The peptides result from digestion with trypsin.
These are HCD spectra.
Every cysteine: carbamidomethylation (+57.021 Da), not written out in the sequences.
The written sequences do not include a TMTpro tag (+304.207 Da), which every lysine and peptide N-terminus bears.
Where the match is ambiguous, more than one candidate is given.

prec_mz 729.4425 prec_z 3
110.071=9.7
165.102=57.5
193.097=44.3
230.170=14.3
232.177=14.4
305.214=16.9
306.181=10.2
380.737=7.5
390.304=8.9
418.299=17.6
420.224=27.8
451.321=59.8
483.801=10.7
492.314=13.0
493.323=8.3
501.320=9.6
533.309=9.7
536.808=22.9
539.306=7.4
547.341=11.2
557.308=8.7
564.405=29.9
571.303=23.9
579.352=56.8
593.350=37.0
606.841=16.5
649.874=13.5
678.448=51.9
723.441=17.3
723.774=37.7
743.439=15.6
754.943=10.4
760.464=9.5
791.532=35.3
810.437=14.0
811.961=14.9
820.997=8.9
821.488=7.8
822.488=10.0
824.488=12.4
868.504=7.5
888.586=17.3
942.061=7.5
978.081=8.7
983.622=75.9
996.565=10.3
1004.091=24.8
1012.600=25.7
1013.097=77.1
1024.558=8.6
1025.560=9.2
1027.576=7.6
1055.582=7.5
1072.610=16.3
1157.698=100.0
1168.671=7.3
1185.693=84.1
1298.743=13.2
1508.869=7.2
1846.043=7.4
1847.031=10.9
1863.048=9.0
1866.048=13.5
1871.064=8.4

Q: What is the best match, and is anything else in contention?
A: IEGRPGASLP(ox)PLNLK (highly likely, 90%)

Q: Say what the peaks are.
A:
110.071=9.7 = unassigned
165.102=57.5 = unassigned
193.097=44.3 = unassigned
230.170=14.3 = unassigned
232.177=14.4 = unassigned
305.214=16.9 = tag ion
306.181=10.2 = unassigned
380.737=7.5 = b4++
390.304=8.9 = a1
418.299=17.6 = b1
420.224=27.8 = unassigned
451.321=59.8 = y1
483.801=10.7 = unassigned
492.314=13.0 = unassigned
493.323=8.3 = unassigned
501.320=9.6 = y6++
533.309=9.7 = unassigned
536.808=22.9 = b8++
539.306=7.4 = unassigned
547.341=11.2 = b2
557.308=8.7 = unassigned
564.405=29.9 = y2
571.303=23.9 = unassigned
579.352=56.8 = unassigned
593.350=37.0 = b9++
606.841=16.5 = unassigned
649.874=13.5 = b10++
678.448=51.9 = y3
723.441=17.3 = precursor-H2O+++
723.774=37.7 = precursor-NH3+++
743.439=15.6 = b4-NH3
754.943=10.4 = b12++
760.464=9.5 = b4
791.532=35.3 = y4
810.437=14.0 = unassigned
811.961=14.9 = b13++
820.997=8.9 = unassigned
821.488=7.8 = unassigned
822.488=10.0 = unassigned
824.488=12.4 = unassigned
868.504=7.5 = b14++
888.586=17.3 = y5
942.061=7.5 = unassigned
978.081=8.7 = unassigned
983.622=75.9 = unassigned
996.565=10.3 = unassigned
1004.091=24.8 = unassigned
1012.600=25.7 = unassigned
1013.097=77.1 = unassigned
1024.558=8.6 = unassigned
1025.560=9.2 = unassigned
1027.576=7.6 = unassigned
1055.582=7.5 = b8-NH3
1072.610=16.3 = b8
1157.698=100.0 = a9
1168.671=7.3 = b9-NH3
1185.693=84.1 = b9
1298.743=13.2 = b10
1508.869=7.2 = b12
1846.043=7.4 = unassigned
1847.031=10.9 = unassigned
1863.048=9.0 = unassigned
1866.048=13.5 = unassigned
1871.064=8.4 = unassigned